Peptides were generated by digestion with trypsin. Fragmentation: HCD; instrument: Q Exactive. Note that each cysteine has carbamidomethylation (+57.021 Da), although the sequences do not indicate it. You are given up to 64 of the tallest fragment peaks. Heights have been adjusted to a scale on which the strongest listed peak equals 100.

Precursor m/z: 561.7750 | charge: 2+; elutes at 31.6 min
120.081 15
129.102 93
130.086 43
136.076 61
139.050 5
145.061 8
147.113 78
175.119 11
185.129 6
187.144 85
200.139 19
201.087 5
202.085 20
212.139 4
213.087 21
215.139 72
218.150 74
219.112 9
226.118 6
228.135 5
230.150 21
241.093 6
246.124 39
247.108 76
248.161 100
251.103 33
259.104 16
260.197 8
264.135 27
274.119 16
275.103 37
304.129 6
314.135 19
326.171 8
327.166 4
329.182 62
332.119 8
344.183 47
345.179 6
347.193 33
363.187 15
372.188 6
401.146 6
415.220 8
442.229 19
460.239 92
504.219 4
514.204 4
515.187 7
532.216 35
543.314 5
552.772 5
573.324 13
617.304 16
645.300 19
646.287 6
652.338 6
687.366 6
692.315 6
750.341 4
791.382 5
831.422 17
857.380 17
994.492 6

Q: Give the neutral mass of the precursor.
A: 1121.535 Da, calculated as (m/z − 1.00728) × 2.

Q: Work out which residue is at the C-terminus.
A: Lysine [K].

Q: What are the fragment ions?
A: 147.113 y1+ +K | 248.161 y2+ +T | 363.187 y3+ +D | 460.239 y4+ +P | 573.324 y5+ +L | 687.366 y6+ +N | 831.422 y8+ +GS | 994.492 y9+ +Y | 129.102 y1-H2O+ | 130.086 y1-NH3+ | 230.150 y2-H2O+ | 345.179 y3-H2O+ | 442.229 y4-H2O+ | 274.119 b2-H2O+ | 275.103 b2-NH3+ | 532.216 b5-H2O+ | 645.300 b6-H2O+ | 646.287 b6-NH3+ | 857.380 b8-H2O+ | 264.135 a2+ | 552.772 precursor-H2O++ | 145.061 GS internal | 200.139 NL-CO internal | 213.087 PD internal | 228.135 NL internal | 241.093 GSN-H2O internal | 259.104 GSN internal | 314.135 PDT internal | 326.171 LPD internal | 372.188 GSNL internal | 136.076 Imm-Y

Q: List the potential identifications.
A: QYGSNLPDTK (prob. 99%)

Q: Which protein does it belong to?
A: VWFA domain-containing protein (TDE_2694, Q73J82), residues 117 to 126.